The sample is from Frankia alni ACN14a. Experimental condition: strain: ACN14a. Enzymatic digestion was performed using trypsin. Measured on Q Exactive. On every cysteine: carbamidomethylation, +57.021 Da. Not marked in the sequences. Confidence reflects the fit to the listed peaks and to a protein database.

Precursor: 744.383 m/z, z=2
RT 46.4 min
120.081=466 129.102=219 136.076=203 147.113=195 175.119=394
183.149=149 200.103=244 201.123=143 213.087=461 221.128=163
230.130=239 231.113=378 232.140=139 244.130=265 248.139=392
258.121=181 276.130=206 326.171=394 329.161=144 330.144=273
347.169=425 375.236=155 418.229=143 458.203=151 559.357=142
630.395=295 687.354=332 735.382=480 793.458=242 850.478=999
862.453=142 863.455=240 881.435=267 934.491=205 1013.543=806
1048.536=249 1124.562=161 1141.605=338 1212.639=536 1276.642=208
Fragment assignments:
175.119  y(1)
375.236  y(3)
559.357  y(5)
630.395  y(6)
793.458  y(7)
850.478  y(8)
1013.543  y(9)
1141.605  y(10)
1212.639  y(11)
347.169  b(3)
258.121  b(2)-H2O
329.161  b(3)-H2O
330.144  b(3)-NH3
458.203  b(4)-NH3
248.139  a(2)
735.382  prec-H2O 2+
200.103  int AQ
201.123  int TV
120.081  imm. F
136.076  imm. Y
Suggested sequence: QFAQYGYAAITVR
Certainty: near certain
Mods: none; Molecular formula: C69H102N18O19; Share of listed intensity explained: 60%; Bond coverage: 9 of 12; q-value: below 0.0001; Source protein: TetR-family transcriptional regulator (FRAAL5462, Q0REL3); Observed mass: 1486.751 Da; Residues the ladder does not order: Q1-F2, A9-I10, T11-V12